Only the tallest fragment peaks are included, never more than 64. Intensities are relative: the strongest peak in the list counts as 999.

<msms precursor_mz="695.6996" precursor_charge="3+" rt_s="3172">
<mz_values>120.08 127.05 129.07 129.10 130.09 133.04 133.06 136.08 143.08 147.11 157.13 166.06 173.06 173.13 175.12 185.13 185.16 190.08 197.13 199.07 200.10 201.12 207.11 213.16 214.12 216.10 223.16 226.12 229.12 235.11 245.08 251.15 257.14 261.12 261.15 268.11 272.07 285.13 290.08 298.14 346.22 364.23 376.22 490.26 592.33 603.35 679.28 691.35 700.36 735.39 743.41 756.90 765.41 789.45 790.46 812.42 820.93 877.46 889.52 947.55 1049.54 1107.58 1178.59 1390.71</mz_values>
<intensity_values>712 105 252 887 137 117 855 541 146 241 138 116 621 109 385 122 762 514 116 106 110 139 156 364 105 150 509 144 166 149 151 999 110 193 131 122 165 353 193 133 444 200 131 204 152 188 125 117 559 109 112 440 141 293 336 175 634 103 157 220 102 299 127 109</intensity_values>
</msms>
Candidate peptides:
1) HLLHTVNRPDSELQLAAGN | 0.99
Modifications: none | Mass error: +0.3 ppm | Share of listed intensity explained: 38% | Bond coverage: 9 of 18 | Neutral mass: 2084.077 Da | Cleavage: one end was not made by the enzyme | Order not fixed by the main ion series: H1-L2, H4-E12
Annotated peaks: 133.06 y1; 190.08 y2; 261.12 y3; 251.15 b2; 364.23 b3; 700.36 b12++; 756.90 b13++; 820.93 b14++; 877.46 b15++; 173.06 y2-NH3; 346.22 b3-H2O; 691.35 b12-H2O++; 812.42 b14-NH3++; 223.16 a2; 200.10 int AAG

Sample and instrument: The proteins had been digested by trypsin. Mass spectrometer used: Q Exactive.